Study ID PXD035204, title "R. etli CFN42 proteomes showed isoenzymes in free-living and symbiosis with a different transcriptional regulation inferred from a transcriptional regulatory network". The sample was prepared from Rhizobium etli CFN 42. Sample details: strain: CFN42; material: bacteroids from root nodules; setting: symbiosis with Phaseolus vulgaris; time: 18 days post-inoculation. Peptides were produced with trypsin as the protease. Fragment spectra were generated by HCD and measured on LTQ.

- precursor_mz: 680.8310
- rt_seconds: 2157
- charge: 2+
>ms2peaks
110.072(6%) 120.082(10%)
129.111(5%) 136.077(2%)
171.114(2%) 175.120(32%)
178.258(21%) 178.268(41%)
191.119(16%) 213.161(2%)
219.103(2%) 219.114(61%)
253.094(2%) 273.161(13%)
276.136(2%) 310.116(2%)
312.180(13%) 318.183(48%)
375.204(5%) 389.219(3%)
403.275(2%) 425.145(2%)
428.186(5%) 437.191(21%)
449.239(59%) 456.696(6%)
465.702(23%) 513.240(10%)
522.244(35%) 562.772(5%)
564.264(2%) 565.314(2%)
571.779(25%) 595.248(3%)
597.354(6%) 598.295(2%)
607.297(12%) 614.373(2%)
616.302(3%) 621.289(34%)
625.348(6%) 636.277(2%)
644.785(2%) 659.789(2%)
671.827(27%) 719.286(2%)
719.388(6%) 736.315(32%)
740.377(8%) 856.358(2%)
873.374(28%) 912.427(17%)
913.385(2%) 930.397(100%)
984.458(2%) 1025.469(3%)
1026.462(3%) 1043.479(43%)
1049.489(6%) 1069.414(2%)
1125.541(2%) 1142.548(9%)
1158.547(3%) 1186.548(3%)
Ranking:
#1 FAVLGHDGDHHR (99%)
Monoisotopic mass: 1359.6432 Da; Precursor mass error: +3.1 ppm; Cleavages seen: 11 of 11; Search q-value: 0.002; Organism: Rhizobium etli; Precursor neutral mass: 1359.647 Da; Termini: one end was not made by the enzyme
Matched peaks:
* 110.072 = imm(H)
* 120.082 = imm(F)
* 171.114 = int AV
* 175.120 = y1
* 191.119 = a2
* 213.161 = int VL
* 219.114 = b2
* 253.094 = int HD
* 310.116 = int GHD
* 312.180 = y2
* 318.183 = b3
* 425.145 = int HDGD
* 428.186 = y7-H2O++
* 437.191 = y7++
* 449.239 = y3
* 456.696 = y8-H2O++
* 465.702 = y8++
* 513.240 = y9-H2O++
* 522.244 = y9++
* 562.772 = y10-H2O++
* 564.264 = y4
* 571.779 = y10++
* 597.354 = a6
* 598.295 = y11-H2O++
* 607.297 = y11++
* 621.289 = y5
* 625.348 = b6
* 671.827 = p-H2O++
* 719.286 = y6-NH3
* 736.315 = y6
* 740.377 = b7
* 873.374 = y7
* 912.427 = b9
* 930.397 = y8
* 1025.469 = y9-H2O
* 1026.462 = y9-NH3
* 1043.479 = y9
* 1049.489 = b10
* 1142.548 = y10
* 1158.547 = a11
* 1186.548 = b11